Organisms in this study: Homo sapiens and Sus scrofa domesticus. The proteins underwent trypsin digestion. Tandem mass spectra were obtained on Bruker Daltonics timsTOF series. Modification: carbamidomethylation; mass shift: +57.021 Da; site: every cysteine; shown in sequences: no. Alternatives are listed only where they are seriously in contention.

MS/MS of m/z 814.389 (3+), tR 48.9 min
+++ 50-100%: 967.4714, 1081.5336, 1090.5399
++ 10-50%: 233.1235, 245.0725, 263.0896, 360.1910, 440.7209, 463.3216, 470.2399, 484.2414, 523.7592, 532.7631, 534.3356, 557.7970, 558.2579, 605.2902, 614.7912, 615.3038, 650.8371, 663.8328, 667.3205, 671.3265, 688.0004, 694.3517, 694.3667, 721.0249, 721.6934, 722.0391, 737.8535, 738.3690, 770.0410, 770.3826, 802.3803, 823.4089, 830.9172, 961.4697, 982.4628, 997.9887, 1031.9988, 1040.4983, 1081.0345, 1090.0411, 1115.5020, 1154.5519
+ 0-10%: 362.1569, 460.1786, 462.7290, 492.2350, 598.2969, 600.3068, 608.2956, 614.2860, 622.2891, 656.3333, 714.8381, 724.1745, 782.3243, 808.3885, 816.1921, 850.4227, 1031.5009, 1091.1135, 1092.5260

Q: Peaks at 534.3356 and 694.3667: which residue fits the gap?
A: Delta = 160.0311; match: cysteine (C) with carbamidomethylation (residue mass 160.0306).

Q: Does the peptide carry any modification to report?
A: The answer is no.

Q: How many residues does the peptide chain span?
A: The peptide is 22 residues long.

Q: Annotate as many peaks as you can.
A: 263.0896 is y2+, 362.1569 is y3+, 782.3243 is y7+, 1115.5020 is y10+, 558.2579 is y10++, 737.8535 is y13++, 534.3356 is b5+, 694.3667 is b6+, 823.4089 is b7+, 440.7209 is b8++, 967.4714 is b9+, 484.2414 is b9++, 532.7631 is b10++, 614.2860 is b11++, 663.8328 is b12++, 961.4697 is b17++, 1040.4983 is b19++, 1090.0411 is b20++, 1154.5519 is b21++, 245.0725 is y2-H2O+, 523.7592 is b10-H2O++, 605.2902 is b11-H2O++, 1031.5009 is b19-H2O++, 1081.0345 is b20-H2O++, 808.3885 is prec-H2O+++, 360.1910 is int PYV, 667.3205 is int PVHFDA, 1031.9988 is b19-H2O++ 13C, 1090.5399 is b20++ 13C

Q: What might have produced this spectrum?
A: HIIVACEGSPYVPVHFDASVED (secure, 99%)

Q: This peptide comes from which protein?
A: Ribonuclease pancreatic (RNASE1, P07998, Homo sapiens), residues 133 to 154.

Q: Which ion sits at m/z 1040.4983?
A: m/z 1040.4983: b19++, the first 19 residues (HIIVACEGSPYVPVHFDAS), charge 2+.